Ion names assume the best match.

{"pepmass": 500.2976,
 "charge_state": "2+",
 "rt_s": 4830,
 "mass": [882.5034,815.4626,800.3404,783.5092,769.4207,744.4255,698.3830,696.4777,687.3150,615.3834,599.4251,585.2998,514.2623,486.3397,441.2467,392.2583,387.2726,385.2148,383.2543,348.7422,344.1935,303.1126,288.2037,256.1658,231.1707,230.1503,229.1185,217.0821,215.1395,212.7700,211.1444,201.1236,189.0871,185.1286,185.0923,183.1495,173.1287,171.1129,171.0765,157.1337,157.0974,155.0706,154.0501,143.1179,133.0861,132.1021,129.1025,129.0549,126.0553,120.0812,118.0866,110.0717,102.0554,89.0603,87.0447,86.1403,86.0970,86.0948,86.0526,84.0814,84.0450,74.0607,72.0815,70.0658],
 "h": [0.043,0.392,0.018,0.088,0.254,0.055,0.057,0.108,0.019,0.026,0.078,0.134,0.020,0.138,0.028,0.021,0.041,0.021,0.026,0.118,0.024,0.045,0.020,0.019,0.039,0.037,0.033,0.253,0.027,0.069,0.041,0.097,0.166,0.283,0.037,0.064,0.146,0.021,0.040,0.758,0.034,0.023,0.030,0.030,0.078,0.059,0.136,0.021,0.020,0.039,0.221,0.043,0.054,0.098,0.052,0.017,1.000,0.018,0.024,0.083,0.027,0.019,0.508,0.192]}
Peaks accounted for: 72.08 [immonium V], 84.05 [immonium E-18], 86.10 [immonium L/I], 102.06 [immonium E], 118.09 [y(1)], 157.13 [a(2)], 185.13 [b(2)], 201.12 [int LD-28], 229.12 [int LD], 231.17 [y(2)], 256.17 [b(3)], 514.26 [int ERLD], 615.38 [y(5)], 744.43 [y(6)], 769.42 [b(7)], 815.46 [y(7)], 882.50 [b(8)]
Plausible peptides:
1. ALAERLDIV (firm)
Modifications: none
Formula: C44H78N12O14
Calculated monoisotopic mass: 998.5760 Da
Mass error: +4.6 ppm
Share of listed intensity explained: 57%
Backbone bonds with an ion: 5 of 8
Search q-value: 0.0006
Protein's organism: Homo sapiens
Measured neutral mass: 998.581 Da
Residues the ladder does not order: A1-L2, R5-D7

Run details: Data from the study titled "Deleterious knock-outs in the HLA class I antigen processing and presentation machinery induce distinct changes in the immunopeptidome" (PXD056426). The material is from Homo sapiens. Which protease was used? None; the peptides were measured undigested. Run on Q Exactive HF, fragmented with HCD.